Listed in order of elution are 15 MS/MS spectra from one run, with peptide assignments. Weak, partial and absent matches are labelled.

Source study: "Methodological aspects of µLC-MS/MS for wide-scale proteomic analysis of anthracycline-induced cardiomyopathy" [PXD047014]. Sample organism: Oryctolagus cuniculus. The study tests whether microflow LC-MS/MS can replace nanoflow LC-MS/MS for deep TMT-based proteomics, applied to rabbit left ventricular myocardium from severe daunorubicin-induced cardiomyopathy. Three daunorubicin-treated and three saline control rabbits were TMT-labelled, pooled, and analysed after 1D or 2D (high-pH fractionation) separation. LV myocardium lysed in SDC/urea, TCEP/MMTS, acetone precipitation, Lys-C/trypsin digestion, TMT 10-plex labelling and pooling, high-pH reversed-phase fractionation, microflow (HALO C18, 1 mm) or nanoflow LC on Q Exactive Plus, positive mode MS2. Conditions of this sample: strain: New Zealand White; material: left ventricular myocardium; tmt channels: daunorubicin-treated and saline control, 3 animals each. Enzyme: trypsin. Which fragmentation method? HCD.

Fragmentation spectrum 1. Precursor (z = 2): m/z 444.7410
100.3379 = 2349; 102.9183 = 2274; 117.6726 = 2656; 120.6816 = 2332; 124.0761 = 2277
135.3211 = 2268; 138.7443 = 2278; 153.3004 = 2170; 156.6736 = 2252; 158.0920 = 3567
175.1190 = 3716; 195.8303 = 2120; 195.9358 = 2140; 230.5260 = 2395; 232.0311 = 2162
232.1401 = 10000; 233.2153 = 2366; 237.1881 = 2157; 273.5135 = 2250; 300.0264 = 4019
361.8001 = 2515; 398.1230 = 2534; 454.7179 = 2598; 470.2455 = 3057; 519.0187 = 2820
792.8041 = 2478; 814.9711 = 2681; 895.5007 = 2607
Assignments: nothing assigned
Assignment: none found

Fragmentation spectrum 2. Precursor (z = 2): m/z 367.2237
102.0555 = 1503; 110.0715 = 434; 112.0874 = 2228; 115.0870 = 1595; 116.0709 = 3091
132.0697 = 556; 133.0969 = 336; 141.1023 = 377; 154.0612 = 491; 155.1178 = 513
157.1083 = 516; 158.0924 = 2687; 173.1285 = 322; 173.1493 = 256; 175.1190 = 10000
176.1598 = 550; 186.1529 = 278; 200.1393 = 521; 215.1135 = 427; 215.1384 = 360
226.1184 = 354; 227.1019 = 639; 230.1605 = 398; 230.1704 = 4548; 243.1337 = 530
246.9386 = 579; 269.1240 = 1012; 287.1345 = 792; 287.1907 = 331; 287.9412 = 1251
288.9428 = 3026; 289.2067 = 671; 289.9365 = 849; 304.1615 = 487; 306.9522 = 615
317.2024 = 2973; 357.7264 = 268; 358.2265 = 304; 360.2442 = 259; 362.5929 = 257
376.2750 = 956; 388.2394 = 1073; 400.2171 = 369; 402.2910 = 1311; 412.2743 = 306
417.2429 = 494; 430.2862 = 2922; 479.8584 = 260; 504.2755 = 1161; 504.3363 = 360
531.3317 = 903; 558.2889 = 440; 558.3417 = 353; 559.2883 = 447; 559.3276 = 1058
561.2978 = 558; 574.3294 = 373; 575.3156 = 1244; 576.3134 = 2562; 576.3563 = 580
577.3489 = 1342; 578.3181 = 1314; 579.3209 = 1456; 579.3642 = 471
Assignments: nothing assigned
Assignment: no confident match

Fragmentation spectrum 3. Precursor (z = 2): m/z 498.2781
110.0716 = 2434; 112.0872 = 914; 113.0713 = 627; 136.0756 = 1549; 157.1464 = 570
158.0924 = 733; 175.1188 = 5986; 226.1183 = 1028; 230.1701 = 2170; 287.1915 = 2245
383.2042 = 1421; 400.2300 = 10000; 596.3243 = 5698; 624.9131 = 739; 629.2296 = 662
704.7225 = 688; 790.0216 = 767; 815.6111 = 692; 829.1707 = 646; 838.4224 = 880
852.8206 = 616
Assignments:
y1 +R: 175.1188
y3 +PQ: 400.2300
b1 +[TMT6plex]-G: 287.1915
b4 +PPD: 596.3243
y1-NH3: 158.0924
y3-NH3: 383.2042
int PQ: 226.1183
imm(R-NH3): 112.0872
tag ion: 230.1701
Assignment: [TMT6plex]-GPPDPQR
Confidence: 35%

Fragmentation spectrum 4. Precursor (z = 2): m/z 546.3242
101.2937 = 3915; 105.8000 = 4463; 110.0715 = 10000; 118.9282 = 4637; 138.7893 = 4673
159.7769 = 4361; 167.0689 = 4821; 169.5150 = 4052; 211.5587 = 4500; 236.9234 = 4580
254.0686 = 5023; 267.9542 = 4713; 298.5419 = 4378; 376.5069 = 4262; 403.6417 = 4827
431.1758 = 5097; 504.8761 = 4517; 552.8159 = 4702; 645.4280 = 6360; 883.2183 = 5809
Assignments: nothing assigned
Assignment: unassigned

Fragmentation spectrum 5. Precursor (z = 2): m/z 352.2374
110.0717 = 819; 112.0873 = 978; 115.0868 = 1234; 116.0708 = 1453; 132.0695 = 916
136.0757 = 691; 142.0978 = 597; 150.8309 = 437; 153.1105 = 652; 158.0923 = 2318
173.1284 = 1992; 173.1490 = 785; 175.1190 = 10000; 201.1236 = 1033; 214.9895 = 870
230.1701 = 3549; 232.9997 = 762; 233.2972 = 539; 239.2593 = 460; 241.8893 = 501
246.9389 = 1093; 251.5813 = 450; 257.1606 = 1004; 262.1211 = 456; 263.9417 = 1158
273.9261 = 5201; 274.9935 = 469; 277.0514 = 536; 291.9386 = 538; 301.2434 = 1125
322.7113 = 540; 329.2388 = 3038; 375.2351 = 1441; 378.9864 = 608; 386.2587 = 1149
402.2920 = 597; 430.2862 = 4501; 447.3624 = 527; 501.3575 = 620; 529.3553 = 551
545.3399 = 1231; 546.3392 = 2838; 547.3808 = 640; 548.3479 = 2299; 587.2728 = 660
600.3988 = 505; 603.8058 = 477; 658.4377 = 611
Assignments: nothing assigned
Assignment: not identified

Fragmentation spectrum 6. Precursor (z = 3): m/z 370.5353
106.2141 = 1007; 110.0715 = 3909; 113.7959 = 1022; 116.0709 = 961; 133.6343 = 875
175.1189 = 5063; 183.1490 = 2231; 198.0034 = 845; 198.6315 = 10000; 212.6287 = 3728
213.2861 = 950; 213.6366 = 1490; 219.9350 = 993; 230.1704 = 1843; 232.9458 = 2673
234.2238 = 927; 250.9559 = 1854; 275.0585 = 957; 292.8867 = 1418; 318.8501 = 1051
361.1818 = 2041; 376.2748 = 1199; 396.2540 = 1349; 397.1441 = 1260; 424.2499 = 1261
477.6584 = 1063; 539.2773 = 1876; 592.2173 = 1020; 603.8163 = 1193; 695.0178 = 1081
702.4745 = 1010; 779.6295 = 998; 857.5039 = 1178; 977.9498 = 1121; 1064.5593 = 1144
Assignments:
y1 +R: 175.1189
y3 +AD: 361.1818
b2 +[TMT6plex]-GH: 424.2499
b2(2+): 212.6287
b3 +D: 539.2773
a2: 396.2540
imm(H): 110.0715
tag ion: 230.1704
Assignment: [TMT6plex]-GHDPLADR
Confidence: 25%

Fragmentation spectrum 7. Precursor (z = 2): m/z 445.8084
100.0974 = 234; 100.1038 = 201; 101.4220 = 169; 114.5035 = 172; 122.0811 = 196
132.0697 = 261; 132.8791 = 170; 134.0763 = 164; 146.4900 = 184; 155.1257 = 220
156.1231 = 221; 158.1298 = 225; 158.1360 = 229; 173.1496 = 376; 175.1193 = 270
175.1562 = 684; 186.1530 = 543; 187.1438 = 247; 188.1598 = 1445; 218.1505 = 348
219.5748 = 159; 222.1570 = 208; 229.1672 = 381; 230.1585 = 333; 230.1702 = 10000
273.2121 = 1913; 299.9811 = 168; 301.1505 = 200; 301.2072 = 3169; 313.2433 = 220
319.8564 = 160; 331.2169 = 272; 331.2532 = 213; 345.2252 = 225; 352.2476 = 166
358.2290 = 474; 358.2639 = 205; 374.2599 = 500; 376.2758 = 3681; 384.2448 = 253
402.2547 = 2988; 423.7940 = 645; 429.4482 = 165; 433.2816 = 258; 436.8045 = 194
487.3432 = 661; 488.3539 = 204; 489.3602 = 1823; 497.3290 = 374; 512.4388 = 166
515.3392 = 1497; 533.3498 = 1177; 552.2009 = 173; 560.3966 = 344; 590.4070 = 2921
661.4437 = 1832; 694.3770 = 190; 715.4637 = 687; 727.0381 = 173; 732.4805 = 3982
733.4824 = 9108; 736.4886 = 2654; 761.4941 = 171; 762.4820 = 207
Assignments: nothing assigned
Assignment: no reliable match

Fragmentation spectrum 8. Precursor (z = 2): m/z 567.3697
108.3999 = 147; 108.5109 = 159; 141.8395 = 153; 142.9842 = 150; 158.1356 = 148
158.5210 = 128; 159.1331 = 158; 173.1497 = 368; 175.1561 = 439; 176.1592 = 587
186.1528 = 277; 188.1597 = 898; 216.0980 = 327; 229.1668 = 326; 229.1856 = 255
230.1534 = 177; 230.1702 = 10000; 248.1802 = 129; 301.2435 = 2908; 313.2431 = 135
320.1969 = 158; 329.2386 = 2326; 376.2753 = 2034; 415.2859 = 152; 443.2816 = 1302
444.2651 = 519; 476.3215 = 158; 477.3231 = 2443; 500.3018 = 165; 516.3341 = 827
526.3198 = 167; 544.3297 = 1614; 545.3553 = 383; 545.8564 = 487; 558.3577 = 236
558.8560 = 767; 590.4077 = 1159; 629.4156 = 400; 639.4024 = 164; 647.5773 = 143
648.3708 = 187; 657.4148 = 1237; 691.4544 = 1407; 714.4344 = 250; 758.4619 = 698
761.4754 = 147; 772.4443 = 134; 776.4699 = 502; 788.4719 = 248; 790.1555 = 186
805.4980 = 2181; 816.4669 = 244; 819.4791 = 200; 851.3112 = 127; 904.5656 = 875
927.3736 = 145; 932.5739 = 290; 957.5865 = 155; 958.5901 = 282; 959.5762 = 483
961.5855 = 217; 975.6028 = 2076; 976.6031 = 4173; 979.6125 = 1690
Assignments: nothing assigned
Assignment: unknown

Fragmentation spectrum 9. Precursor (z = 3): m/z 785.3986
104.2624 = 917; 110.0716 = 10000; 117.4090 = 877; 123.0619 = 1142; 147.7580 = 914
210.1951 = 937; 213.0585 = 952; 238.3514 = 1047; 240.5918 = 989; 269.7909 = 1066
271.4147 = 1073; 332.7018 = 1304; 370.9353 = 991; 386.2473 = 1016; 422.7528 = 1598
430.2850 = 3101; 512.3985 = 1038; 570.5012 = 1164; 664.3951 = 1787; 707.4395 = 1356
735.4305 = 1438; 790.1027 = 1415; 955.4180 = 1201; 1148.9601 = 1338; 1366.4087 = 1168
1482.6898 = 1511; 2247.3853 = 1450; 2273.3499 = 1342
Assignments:
y13: 1482.6898
b2 +[TMT6plex]-TV: 430.2850
b4 +PH: 664.3951
b4(2+): 332.7018
b5 +A: 735.4305
a5: 707.4395
imm(H): 110.0716
Assignment: [TMT6plex]-TVPHAHPATTEYEFANPSR
Confidence: 60%

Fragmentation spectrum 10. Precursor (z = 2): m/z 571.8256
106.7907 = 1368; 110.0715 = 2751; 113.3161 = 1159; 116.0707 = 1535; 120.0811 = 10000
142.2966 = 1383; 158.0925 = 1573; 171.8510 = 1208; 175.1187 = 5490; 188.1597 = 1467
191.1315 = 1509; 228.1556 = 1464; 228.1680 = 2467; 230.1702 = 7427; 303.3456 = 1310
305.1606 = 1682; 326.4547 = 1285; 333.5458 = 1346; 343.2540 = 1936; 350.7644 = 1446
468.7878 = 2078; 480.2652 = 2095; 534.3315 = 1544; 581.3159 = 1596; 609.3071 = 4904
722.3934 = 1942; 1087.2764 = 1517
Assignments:
y1 +R: 175.1187
b2 +[TMT6plex]-SY: 480.2652
b3 +E: 609.3071
b4 +I: 722.3934
y1-NH3: 158.0925
y2-NH3: 305.1606
a3: 581.3159
imm(F): 120.0811
tag ion: 230.1702
Assignment: [TMT6plex]-SYEIVFR
Confidence: 55%

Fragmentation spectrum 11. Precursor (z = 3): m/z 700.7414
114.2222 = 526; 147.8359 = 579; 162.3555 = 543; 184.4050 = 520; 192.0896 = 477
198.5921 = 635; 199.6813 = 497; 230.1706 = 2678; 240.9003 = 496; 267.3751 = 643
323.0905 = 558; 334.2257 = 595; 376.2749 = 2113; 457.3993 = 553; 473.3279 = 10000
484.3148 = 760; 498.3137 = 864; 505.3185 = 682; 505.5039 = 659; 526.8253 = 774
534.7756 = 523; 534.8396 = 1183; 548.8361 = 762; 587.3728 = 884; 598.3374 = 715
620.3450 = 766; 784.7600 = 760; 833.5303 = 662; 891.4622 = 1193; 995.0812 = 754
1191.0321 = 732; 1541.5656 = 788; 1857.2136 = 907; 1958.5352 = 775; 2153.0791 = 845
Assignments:
y1 +K[TMT6plex]: 376.2749
y2 +E: 505.3185
y3 +D: 620.3450
y6 +AEA: 891.4622
b4(2+): 334.2257
b7(2+) +ISQ: 498.3137
b8(2+) +T: 548.8361
tag ion: 230.1706
Assignment: [TMT6plex]-RIPAISQTLAEADEK[TMT6plex]
Confidence: 98%

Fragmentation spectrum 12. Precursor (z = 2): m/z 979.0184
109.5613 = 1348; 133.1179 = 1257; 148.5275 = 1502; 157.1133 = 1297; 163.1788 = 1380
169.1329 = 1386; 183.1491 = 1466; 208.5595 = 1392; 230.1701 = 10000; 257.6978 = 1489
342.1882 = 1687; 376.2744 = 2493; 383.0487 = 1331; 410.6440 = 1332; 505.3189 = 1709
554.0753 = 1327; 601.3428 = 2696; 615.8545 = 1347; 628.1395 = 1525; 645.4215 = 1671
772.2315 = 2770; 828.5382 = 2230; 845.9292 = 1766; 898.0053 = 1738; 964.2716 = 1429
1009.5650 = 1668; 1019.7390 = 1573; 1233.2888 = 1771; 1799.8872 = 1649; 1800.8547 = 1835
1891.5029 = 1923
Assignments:
y1 +K[TMT6plex]: 376.2744
y2 +E: 505.3189
y5 +PIL: 828.5382
b4: 772.2315
tag ion: 230.1701
Assignment: [TMT6plex]-EC[Methylthio]C[Methylthio]DK[TMT6plex]PILEK[TMT6plex]
Confidence: 65%
Other contenders: [TMT6plex]-EC[Methylthio]C[Methylthio]DK[TMT6plex]PLLEK[TMT6plex] (20%)
The I/L forms fit the peaks equally well.

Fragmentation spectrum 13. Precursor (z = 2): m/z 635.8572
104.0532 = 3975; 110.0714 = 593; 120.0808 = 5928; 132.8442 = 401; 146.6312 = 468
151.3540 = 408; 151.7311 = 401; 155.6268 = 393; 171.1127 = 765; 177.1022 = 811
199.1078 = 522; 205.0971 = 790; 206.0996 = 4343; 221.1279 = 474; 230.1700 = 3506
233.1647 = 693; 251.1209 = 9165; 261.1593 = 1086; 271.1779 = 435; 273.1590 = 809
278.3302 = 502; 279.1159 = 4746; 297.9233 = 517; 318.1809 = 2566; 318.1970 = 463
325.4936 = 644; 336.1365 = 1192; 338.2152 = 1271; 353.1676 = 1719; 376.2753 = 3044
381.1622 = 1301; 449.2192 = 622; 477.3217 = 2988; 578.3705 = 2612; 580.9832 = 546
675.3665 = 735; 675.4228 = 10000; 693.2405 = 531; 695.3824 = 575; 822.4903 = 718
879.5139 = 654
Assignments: nothing assigned
Assignment: no confident match

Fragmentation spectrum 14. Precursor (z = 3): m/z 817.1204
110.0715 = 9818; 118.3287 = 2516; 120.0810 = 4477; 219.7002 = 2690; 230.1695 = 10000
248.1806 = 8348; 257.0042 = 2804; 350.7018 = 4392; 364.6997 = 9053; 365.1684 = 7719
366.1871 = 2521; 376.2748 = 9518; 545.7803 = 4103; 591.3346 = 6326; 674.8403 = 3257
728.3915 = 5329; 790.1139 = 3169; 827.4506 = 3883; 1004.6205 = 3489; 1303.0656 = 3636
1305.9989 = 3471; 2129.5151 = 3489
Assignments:
y1 +K[TMT6plex]: 376.2748
y7: 1004.6205
b3 +[TMT6plex]-FVD: 591.3346
b4 +H: 728.3915
b4(2+): 364.6997
b5 +V: 827.4506
imm(H): 110.0715
imm(F): 120.0810
tag ion: 230.1695
Assignment: [TMT6plex]-FVDHVFDEQVIDSLTVK[TMT6plex]
Confidence: 85%

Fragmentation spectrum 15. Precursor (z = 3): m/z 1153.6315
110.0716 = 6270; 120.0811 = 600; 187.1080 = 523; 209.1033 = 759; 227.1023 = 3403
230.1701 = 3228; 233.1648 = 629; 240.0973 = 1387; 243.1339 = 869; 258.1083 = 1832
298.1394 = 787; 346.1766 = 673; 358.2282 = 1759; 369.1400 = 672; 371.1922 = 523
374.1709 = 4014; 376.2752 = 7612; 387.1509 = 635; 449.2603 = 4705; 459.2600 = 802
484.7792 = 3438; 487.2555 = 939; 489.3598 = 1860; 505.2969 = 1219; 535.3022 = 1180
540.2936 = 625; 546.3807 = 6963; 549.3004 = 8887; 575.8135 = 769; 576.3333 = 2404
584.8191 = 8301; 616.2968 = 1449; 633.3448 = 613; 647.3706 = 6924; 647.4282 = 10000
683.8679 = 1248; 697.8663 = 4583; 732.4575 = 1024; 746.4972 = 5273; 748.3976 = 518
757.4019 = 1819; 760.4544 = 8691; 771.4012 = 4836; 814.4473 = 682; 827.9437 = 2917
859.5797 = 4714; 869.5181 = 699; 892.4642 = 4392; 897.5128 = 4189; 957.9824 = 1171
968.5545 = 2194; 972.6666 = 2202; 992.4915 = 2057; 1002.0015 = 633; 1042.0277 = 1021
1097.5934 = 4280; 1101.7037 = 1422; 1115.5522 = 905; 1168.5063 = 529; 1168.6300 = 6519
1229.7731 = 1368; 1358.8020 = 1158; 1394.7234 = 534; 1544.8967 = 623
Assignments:
y1 +K[TMT6plex]: 376.2752
y2 +I: 489.3598
y3 +G: 546.3807
y4 +T: 647.4282
y5 +V: 746.4972
y6 +L: 859.5797
y7 +I: 972.6666
y8 +E: 1101.7037
y9 +Q: 1229.7731
y10 +E: 1358.8020
y12 +SV: 1544.8967
b1 +[TMT6plex]-Q: 358.2282
b2 +F: 505.2969
b3 +A: 576.3333
b4 +A: 647.3706
b5 +I: 760.4544
b6 +H: 897.5128
b6(2+): 449.2603
b7 +A: 968.5545
b7(2+): 484.7792
b8 +E: 1097.5934
b8(2+): 549.3004
b9 +A: 1168.6300
b9(2+): 584.8191
b10(2+) +P: 633.3448
b11 +E: 1394.7234
b11(2+): 697.8663
b12(2+) +F: 771.4012
b13(2+) +I: 827.9437
b14(2+) +E: 892.4642
b15(2+) +M: 957.9824
b18(2+) +SVE: 1115.5522
b8-H2O(2+): 540.2936
b9-H2O(2+): 575.8135
b16-H2O(2+): 992.4915
b17-H2O(2+): 1042.0277
a5: 732.4575
a6: 869.5181
int SV: 187.1080
int HA: 209.1033
int PE: 227.1023
int EQ-H2O: 240.0973
int IE: 243.1339
int EQ: 258.1083
int EAP: 298.1394
int EQE-H2O: 369.1400
int QEI: 371.1922
int PEF: 374.1709
int EQE: 387.1509
int PEFI: 487.2555
int PEFIE: 616.2968
imm(H): 110.0716
imm(F): 120.0811
tag ion: 230.1701
Assignment: [TMT6plex]-QFAAIHAEAPEFIEMSVEQEILVTGIK[TMT6plex]
Confidence: 99%